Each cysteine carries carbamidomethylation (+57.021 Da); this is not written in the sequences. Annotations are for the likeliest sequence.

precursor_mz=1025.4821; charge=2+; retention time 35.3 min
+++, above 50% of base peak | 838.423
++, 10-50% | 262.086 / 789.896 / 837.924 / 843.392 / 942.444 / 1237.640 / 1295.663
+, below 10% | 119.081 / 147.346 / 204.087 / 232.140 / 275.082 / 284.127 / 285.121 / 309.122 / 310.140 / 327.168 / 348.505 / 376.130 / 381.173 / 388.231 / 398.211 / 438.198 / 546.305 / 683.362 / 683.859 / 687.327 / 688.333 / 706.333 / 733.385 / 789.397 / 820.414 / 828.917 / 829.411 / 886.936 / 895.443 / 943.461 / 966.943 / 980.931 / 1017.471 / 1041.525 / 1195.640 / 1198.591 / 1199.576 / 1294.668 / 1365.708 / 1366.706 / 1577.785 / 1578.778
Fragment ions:
ion	m/z
y2	232.140
y4	388.231
y6	546.305
y7	706.333
y8	843.392
y10	1041.525
y12	1237.640
y13	1294.668
y14	1365.708
y14++	683.362
y16	1577.785
y16++	789.397
y17++	837.924
b2	262.086
b3	376.130
y17-H2O++	828.917
y17-NH3++	829.411
int. CN	275.082
int. PDA	284.127
int. PPD	310.140
int. PPDAG	438.198
y14++ isotope	683.859
y16++ isotope	789.896
y17++ isotope	838.423
y13 isotope	1295.663
y14 isotope	1366.706
Match: TCNPPDAGPVVVHCSAGVGR
Certainty: 99%
Alternative assignments: none close
Modifications: only the fixed ones
Molecular formula: C84H136N28O28S2
Mass error: -1.2 ppm
Cleavages seen: 12 of 19
Observed mass: 2048.950 Da

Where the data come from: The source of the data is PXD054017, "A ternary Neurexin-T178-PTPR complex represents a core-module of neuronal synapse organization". The study covers Mus musculus and Rattus norvegicus. Enzyme: trypsin.